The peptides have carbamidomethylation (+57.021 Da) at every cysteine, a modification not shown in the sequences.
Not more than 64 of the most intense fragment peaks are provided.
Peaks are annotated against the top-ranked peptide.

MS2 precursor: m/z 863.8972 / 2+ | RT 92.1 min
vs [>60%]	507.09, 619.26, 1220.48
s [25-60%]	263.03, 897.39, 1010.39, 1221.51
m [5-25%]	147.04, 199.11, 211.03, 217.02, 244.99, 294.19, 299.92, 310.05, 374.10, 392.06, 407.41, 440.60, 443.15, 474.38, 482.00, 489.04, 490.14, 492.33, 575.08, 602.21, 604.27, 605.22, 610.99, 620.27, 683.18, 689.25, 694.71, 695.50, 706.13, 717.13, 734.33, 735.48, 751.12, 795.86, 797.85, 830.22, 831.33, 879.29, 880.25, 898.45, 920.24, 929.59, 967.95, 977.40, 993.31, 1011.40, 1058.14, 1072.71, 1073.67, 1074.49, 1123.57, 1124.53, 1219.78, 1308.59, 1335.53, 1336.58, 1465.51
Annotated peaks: 147.04 -> y1 +K, 294.19 -> y2 +F, 619.26 -> y5 +PDI, 734.33 -> y6 +D, 897.39 -> y7 +Y, 1010.39 -> y8 +L, 1123.57 -> y9 +I, 1220.48 -> y10 +P, 610.99 -> y10^2, 1335.53 -> y11 +D, 263.03 -> b2 +M[+15.9949]D, 392.06 -> b3 +E, 507.09 -> b4 +D, 604.27 -> b5 +P, 717.13 -> b6 +I, 830.22 -> b7 +L, 993.31 -> b8 +Y, 244.99 -> b2-18, 374.10 -> b3-18, 489.04 -> b4-18, 689.25 -> a6, 605.22 -> b5 13C, 620.27 -> y5 13C, 735.48 -> y6 13C, 898.45 -> y7 13C, 1011.40 -> y8 13C, 1124.53 -> y9 13C, 1221.51 -> y10 13C, 1336.58 -> y11 13C
Best candidate: M[+15.9949]DEDPILYDPDIFK [99%]
Modified residues: oxidation on M1
Molecular formula: C78H115N15O27S
Precursor error: -0.5 ppm
Share of listed intensity explained: 64%
Bonds covered: 10 of 13
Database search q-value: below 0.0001
Taxon: Filifactor alocis

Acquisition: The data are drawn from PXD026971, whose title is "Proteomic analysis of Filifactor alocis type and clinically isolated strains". Taxon: Filifactor alocis. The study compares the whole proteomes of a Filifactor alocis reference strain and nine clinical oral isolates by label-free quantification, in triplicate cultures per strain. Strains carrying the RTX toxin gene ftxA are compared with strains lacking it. Plate-grown cells (FAA, anaerobic, 3 days) suspended in PBS, digested with PreOmics iST kit; nano-LC C18 (EASY-Spray) 110 min gradient, Orbitrap Fusion DDA, HCD ion trap MS/MS; pooled reference sample for Progenesis label-free quantification. Sample details: material: cells; medium: fastidious anaerobe agar; time: 3 days; extract: tryptic digest (PreOmics iST). The peptides result from digestion with trypsin. Fragmentation was carried out by HCD, with Orbitrap Fusion as the instrument. MS2 resolution: low (0.5 m/z tolerance).